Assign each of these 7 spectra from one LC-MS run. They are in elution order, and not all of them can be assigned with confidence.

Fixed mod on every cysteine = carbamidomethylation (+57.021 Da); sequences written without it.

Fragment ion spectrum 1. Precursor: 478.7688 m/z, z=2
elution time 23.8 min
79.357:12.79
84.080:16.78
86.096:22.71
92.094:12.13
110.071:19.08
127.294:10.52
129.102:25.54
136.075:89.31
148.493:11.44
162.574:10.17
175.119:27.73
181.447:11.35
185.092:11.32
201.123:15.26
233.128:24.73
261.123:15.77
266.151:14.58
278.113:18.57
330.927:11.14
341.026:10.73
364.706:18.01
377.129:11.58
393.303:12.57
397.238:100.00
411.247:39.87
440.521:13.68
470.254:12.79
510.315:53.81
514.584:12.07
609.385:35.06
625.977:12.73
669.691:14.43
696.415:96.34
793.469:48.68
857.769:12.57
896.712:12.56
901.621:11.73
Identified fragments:
ion	m/z
Imm-H	110.07
Imm-Y	136.08
y1	175.12
internal-PS	185.09
a2	233.13
b2	261.12
y7 2+	397.24
y3	411.25
prec-NH3 2+	470.25
y4	510.32
y5	609.39
y6	696.42
y7	793.47
Proposed sequence: YPSVVHVR
ID confidence: 99%

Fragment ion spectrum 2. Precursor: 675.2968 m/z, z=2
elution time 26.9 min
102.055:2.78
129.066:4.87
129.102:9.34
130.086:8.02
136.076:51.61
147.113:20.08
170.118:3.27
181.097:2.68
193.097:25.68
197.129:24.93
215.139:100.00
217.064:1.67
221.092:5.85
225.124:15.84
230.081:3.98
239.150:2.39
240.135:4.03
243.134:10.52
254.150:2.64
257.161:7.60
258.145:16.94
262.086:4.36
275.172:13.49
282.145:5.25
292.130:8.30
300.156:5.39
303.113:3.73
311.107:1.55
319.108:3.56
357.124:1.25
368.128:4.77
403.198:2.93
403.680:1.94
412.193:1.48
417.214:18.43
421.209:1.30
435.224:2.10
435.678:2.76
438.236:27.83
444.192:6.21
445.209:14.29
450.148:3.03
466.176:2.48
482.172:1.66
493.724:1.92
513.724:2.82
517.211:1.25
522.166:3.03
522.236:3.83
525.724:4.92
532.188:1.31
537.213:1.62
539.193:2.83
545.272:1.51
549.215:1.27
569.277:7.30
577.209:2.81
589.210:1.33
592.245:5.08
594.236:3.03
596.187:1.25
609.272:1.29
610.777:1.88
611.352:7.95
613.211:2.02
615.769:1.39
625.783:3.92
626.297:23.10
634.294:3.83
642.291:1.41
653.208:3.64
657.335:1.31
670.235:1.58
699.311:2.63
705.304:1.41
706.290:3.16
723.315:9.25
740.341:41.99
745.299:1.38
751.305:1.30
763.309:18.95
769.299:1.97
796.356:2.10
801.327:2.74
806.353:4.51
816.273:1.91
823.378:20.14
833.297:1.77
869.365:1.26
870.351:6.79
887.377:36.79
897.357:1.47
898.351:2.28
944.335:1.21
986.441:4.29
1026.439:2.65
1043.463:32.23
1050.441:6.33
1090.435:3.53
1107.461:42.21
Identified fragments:
ion	m/z
a1	102.06
y1-H2O	129.10
y1-NH3	130.09
Imm-Y	136.08
y1	147.11
internal-GY-CO	193.10
a2	215.14
internal-GY	221.09
b2-H2O	225.12
b2	243.13
y2-H2O	257.16
y2-NH3	258.15
internal-M[+15.9949]N	262.09
y2	275.17
b3-H2O	282.15
internal-YQ	292.13
b3	300.16
internal-NGM	303.11
internal-YM[+15.9949]	311.11
internal-M[+15.9949]NG	319.11
internal-GYM[+15.9949]	368.13
y7-CH4SO 2+	412.19
y3-NH3	421.21
y7-NH3 2+	435.68
y3	438.24
y7 2+	444.19
b4-H2O	445.21
internal-M[+15.9949]NGM	450.15
internal-NGMY	466.18
internal-GYM[+15.9949]N	482.17
y8-CH4SO 2+	493.72
y8-NH3 2+	517.21
y8 2+	525.72
y4	569.28
b5-H2O	592.25
y5-NH3	609.27
y10 2+	610.78
y5	626.30
b6-H2O	706.29
y6-NH3	723.32
y6	740.34
b7-H2O	763.31
y7-CH4SO	823.38
y7-NH3	870.35
y7	887.38
y8-CH4SO	986.44
y9-CH4SO	1043.46
y8	1050.44
y9-NH3	1090.44
y9	1107.46
Proposed sequence: EIGYM[+15.9949]NGMYQK
ID confidence: 99%

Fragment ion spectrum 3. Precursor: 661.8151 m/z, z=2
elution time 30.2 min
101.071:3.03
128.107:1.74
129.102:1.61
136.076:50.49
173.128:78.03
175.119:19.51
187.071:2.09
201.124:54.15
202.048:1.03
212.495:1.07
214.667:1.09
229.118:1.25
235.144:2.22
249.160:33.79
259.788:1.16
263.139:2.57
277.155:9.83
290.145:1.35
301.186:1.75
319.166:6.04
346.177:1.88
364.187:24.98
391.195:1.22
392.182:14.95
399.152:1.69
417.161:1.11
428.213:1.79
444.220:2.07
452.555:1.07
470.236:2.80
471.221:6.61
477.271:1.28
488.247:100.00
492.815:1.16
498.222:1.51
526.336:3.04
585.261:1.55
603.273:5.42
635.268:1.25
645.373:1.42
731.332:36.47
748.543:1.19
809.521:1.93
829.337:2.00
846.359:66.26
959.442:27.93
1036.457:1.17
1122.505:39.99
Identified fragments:
ion	m/z
Imm-Y	136.08
a2	173.13
y1	175.12
internal-DA	187.07
b2	201.12
internal-LD	229.12
internal-VY-CO	235.14
internal-YL-CO	249.16
internal-VY	263.14
internal-YL	277.16
y2	290.15
b3-H2O	346.18
b3	364.19
y3	391.20
internal-YLD	392.18
y4-H2O	470.24
y4-NH3	471.22
b4	477.27
y4	488.25
y5-H2O	585.26
y5	603.27
y7	731.33
y8-NH3	829.34
y8	846.36
y9	959.44
y10	1122.51
Proposed sequence: TVYLDAGDPTDR
ID confidence: 99%

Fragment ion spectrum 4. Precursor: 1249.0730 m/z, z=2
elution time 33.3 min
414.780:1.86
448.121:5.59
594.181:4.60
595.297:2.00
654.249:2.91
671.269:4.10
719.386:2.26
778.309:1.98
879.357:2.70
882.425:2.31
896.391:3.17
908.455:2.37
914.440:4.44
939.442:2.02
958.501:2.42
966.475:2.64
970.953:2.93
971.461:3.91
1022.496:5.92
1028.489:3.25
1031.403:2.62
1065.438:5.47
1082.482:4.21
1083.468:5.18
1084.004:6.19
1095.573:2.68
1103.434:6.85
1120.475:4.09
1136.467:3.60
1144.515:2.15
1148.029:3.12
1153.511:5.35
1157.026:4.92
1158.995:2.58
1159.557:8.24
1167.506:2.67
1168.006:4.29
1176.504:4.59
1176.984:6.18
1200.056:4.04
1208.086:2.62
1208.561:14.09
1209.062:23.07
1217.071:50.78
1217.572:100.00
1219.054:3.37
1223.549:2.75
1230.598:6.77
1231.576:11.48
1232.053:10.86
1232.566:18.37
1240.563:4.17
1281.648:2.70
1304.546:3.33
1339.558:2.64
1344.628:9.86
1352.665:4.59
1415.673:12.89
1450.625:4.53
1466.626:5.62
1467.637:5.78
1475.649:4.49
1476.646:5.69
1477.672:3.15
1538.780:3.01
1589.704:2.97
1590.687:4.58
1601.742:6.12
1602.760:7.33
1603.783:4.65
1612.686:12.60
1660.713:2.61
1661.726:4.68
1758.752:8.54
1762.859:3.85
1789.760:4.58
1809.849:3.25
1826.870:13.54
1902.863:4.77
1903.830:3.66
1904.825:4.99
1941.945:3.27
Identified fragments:
ion	m/z
y5	595.30
b6-NH3	654.25
b6	671.27
b8-NH3	879.36
b8	896.39
y8	908.46
y9-CH4SO	958.50
y17 2+	970.95
y17 2+ iso1	971.46
y9	1022.50
b9-NH3	1065.44
b9	1082.48
b10-NH3	1136.47
y20-NH3 2+	1148.03
b10	1153.51
y10	1159.56
b21-NH3 2+	1167.51
b21-NH3 2+ iso1	1168.01
prec-CH4SO 2+	1217.07
prec-CH4SO 2+ iso1	1217.57
y11	1230.60
prec-NH3 2+	1240.56
y12	1344.63
y13	1415.67
b13	1475.65
b13 iso1	1476.65
b14	1589.70
y14	1601.74
b15	1660.71
b15 iso1	1661.73
y16-CH4SO	1762.86
b16	1789.76
y16-NH3	1809.85
y16	1826.87
b17	1902.86
Proposed sequence: ANEQNNPQWANAHNAELM[+15.9949]GMLK
ID confidence: 55%
Not ruled out: ANEQNNPQWANAHNAELMGM[+15.9949]LK, 45%

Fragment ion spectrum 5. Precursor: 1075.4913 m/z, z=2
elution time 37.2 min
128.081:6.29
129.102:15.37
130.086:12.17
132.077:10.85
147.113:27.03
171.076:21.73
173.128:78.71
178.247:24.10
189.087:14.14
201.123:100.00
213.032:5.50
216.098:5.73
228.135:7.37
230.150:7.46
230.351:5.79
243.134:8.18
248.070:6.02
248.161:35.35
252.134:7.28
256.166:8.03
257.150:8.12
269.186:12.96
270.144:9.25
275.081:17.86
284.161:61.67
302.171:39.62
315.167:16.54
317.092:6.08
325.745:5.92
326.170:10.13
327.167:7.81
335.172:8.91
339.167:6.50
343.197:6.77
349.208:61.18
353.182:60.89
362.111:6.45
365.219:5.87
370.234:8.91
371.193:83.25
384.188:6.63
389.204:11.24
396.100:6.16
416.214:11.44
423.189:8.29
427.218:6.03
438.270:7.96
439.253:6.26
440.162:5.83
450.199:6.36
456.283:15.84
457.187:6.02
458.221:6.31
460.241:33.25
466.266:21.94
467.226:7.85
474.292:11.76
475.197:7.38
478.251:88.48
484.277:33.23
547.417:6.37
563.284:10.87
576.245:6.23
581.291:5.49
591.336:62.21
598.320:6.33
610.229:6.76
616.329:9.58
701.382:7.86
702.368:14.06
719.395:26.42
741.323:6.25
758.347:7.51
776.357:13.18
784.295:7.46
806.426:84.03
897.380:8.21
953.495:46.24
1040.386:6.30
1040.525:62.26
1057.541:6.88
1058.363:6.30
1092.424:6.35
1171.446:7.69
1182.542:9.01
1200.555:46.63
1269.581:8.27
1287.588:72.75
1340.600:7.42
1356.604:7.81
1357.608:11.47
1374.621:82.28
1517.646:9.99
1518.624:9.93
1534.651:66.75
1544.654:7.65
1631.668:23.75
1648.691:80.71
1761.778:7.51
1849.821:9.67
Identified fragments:
ion	m/z
y1-H2O	129.10
y1-NH3	130.09
y1	147.11
internal-TS-H2O	171.08
a2	173.13
internal-TS	189.09
b2	201.12
internal-SQ	216.10
internal-LN	228.14
y2-H2O	230.15
internal-IE	243.13
internal-CS	248.07
y2	248.16
internal-NC	275.08
b3-H2O	284.16
b3	302.17
internal-SLN	315.17
y3	349.21
internal-NCS	362.11
b4-H2O	371.19
b4	389.20
internal-TSLN	416.21
internal-SFSQ	450.20
internal-SQIE	458.22
y4-H2O	460.24
internal-SLNC	475.20
y4	478.25
b5-H2O	484.28
y5	591.34
b6-H2O	598.32
b6	616.33
y6-H2O	701.38
y6-NH3	702.37
y6	719.40
b7-H2O	758.35
b7	776.36
y7	806.43
y8	953.50
y9	1040.53
y10-H2O	1182.54
y10	1200.56
y11-H2O	1269.58
y11	1287.59
y12-H2O	1356.60
y12-H2O iso1	1357.61
y12	1374.62
y13	1534.65
y14-NH3	1631.67
y14	1648.69
y15	1761.78
Proposed sequence: SLTSLNCSSCSFSQIETTK
ID confidence: 99%

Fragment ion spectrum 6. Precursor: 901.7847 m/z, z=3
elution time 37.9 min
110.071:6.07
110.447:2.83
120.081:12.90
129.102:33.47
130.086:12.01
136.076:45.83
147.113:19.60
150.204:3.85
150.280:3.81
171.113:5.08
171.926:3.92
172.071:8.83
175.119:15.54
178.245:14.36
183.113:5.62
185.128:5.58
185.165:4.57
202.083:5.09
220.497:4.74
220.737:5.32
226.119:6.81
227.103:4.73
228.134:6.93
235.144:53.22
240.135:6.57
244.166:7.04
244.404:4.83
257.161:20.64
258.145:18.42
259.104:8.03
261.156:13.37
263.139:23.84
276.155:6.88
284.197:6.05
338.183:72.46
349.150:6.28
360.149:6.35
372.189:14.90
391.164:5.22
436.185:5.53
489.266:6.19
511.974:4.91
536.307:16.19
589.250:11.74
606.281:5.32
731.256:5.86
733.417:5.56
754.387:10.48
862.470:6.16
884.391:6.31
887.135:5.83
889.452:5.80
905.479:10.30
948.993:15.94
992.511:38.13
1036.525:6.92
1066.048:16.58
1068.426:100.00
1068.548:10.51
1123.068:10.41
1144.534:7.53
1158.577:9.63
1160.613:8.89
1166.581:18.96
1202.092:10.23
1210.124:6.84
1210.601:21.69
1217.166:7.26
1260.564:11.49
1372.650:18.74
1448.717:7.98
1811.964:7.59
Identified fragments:
ion	m/z
Imm-F	120.08
y1-H2O	129.10
y1-NH3	130.09
y1	147.11
b3	172.07
internal-GGL	228.13
y2-H2O	258.15
y2	276.16
internal-SNF	349.15
internal-SSNA	360.15
b5	372.19
internal-SSNF	436.19
y4	536.31
y16 2+	905.48
y17 2+	948.99
y18 2+	992.51
y19 2+	1066.05
y20 2+	1123.07
y21 2+	1166.58
Proposed sequence: GGGLSSNFSSSNAIMGVRKTTDFIEK
ID confidence: 90%

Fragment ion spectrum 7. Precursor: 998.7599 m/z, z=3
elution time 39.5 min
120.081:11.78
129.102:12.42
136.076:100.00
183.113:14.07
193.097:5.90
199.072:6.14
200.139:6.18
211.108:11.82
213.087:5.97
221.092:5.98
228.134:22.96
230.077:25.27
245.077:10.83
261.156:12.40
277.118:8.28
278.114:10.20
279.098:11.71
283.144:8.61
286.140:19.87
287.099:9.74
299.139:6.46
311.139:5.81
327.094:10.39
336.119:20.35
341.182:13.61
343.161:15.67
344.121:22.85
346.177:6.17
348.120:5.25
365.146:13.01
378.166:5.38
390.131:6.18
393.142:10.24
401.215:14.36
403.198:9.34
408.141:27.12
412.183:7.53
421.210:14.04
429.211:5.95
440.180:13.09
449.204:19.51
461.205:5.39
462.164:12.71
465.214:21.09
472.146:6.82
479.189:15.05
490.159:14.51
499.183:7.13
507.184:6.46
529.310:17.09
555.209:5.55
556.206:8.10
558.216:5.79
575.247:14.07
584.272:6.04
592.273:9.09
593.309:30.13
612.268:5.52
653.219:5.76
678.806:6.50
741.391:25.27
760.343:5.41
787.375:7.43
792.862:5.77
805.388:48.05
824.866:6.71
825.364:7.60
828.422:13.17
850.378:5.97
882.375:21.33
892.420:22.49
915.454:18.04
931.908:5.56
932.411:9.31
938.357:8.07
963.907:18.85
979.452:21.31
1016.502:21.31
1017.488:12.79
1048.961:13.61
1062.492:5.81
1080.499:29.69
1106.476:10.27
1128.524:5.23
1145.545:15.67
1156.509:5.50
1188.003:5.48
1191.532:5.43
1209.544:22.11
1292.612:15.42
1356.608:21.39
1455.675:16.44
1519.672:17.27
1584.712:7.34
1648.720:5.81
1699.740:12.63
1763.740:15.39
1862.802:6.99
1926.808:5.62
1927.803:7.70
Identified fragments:
ion	m/z
Imm-F	120.08
y1-H2O	129.10
Imm-Y	136.08
internal-GY-CO	193.10
a2	200.14
b2-NH3	211.11
internal-PD	213.09
internal-GY	221.09
b2	228.13
internal-ND	230.08
internal-DE	245.08
y2	261.16
internal-FE	277.12
internal-GGY	278.11
internal-YD	279.10
internal-YF-CO	283.14
internal-DGL	286.14
internal-NDG	287.10
internal-YF	311.14
internal-YDG	336.12
internal-PDK	341.18
b3	343.16
internal-NDGG	344.12
internal-FET	378.17
internal-YDE-H2O	390.13
internal-DGGY	393.14
y4-CH4SO	401.22
y7 2+	403.20
internal-YDE	408.14
b5-NH3	440.18
internal-YDGL	449.20
y4	465.21
internal-GYYD	499.18
y5-CH4SO	529.31
internal-DEYF	555.21
y5	593.31
y12 2+	678.81
y7-CH4SO	741.39
y13 2+	760.34
y7-H2O	787.38
y14-CH4SO 2+	792.86
y7	805.39
y14 2+	824.87
y14 2+ iso1	825.36
y8-CH4SO	828.42
y15-CH4SO 2+	850.38
y15 2+	882.38
y8	892.42
y9-CH4SO	915.45
y16-CH4SO 2+	931.91
y16-CH4SO 2+ iso1	932.41
b9-NH3	938.36
y16 2+	963.91
y9	979.45
y10-CH4SO	1016.50
y18 2+	1048.96
y10-H2O	1062.49
y10	1080.50
y19 2+	1106.48
y11-CH4SO	1145.55
y20 2+	1188.00
y11-H2O	1191.53
y11	1209.54
y12-CH4SO	1292.61
y12	1356.61
y13-CH4SO	1455.68
y13	1519.67
y14-CH4SO	1584.71
y14	1648.72
y15-CH4SO	1699.74
y15	1763.74
y16-CH4SO	1862.80
y16	1926.81
y16 iso1	1927.80
Proposed sequence: INDGGYYDGLYDEYFETSSPDKGM[+15.9949]NK
ID confidence: 99%

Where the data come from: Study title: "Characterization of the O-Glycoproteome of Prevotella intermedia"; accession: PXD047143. Source organism: Prevotella intermedia ATCC 25611 = DSM 20706. Sample conditions: strain: ATCC 25611. Enzymatic digestion was performed using trypsin. Measurements were performed with Orbitrap Fusion Lumos as the instrument.